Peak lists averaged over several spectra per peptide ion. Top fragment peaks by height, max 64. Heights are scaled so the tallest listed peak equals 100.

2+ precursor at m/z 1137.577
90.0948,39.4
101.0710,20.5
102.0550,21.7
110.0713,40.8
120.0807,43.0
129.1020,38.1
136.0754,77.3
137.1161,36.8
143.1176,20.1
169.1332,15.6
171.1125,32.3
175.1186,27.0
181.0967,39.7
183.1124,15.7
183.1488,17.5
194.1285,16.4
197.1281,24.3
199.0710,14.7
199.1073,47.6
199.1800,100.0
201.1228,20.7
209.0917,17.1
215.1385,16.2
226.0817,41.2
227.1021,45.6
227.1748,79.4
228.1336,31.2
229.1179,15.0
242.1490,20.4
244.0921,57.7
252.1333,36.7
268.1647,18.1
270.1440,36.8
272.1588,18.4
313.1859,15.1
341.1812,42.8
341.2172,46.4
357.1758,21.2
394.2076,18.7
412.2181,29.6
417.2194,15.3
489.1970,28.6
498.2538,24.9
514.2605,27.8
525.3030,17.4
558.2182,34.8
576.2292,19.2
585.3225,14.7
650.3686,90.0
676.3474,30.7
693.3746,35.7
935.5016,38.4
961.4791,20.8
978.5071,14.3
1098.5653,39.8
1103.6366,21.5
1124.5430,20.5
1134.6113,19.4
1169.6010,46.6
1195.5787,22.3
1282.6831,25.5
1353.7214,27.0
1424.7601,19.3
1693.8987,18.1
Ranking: {"IINEPT(+43.01)AAALAYGLDK(+43.01)GTGNR(+43.01)": "uncertain"}
Marked peaks:
199.1800 → a2+
227.1748 → b2+
136.0754 → Imm-Y
341.2172 → b3+
693.3746 → b6-H2O+
102.0550 → Imm-E
1424.7601 → b14-NH3+

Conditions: The sample was taken from Escherichia coli. Peptide fragmentation: HCD.